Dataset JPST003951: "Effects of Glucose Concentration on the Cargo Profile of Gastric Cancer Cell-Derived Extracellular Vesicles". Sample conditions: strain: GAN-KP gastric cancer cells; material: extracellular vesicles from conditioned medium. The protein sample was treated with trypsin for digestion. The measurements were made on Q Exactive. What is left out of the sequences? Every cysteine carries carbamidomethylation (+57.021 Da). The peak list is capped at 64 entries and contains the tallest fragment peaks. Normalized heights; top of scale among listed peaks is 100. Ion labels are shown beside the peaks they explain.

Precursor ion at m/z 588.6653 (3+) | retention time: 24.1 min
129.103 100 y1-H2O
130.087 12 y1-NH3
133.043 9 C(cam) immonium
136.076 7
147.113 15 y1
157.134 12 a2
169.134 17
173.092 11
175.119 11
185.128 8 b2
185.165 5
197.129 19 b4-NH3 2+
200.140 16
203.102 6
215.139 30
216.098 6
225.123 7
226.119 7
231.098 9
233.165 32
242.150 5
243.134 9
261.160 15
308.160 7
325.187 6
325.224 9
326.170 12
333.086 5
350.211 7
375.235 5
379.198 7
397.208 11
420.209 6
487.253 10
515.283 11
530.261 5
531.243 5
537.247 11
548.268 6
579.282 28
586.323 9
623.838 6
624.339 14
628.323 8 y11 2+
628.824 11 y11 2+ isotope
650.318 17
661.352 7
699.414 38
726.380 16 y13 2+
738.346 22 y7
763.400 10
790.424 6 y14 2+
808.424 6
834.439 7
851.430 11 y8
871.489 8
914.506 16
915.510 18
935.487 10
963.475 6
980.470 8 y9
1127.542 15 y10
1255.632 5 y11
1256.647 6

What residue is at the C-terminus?
Lysine [K].

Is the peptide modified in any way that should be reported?
No.

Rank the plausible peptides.
1) IAKPVKFELSGCTSVK, probability 99%

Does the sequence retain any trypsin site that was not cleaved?
Yes; the enzyme missed 1, after K6.